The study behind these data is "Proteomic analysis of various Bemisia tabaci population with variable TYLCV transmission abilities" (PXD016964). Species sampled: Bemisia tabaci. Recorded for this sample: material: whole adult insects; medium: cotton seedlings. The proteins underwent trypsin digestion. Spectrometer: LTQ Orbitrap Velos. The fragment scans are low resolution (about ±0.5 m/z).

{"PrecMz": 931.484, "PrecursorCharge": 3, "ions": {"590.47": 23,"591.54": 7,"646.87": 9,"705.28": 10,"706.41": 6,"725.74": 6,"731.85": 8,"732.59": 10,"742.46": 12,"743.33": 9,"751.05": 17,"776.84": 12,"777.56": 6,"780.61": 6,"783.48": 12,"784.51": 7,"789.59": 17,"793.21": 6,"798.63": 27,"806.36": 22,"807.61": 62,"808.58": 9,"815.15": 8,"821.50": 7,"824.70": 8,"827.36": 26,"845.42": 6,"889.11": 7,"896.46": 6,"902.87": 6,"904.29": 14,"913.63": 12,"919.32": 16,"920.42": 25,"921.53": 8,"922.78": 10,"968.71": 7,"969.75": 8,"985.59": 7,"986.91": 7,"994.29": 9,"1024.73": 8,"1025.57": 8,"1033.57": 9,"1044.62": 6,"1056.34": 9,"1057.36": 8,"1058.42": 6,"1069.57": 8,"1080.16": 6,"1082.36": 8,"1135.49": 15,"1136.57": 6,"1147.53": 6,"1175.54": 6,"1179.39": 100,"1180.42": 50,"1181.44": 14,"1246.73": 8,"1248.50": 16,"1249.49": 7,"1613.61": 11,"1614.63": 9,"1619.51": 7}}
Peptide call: AKIELSSSLQTDINLPYLTMDASGPK (confidence 0.90)
Modified residues: none | Cleavages seen: 7 of 25 | Measured neutral mass: 2791.430 Da | Order taken from the database: A1-N14, M20-S23, G24-K26
Peak identities: 705.28 [y7], 806.36 [y8], 919.32 [y9], 1082.36 [y10], 1179.39 [y11], 590.47 [y11++], 646.87 [y12++], 751.05 [b14++], 1613.61 [b15], 807.61 [b15++], 994.29 [b18++], 1044.62 [b19++], 1246.73 [b23++], 1180.42 [y11 13C], 1614.63 [b15 13C]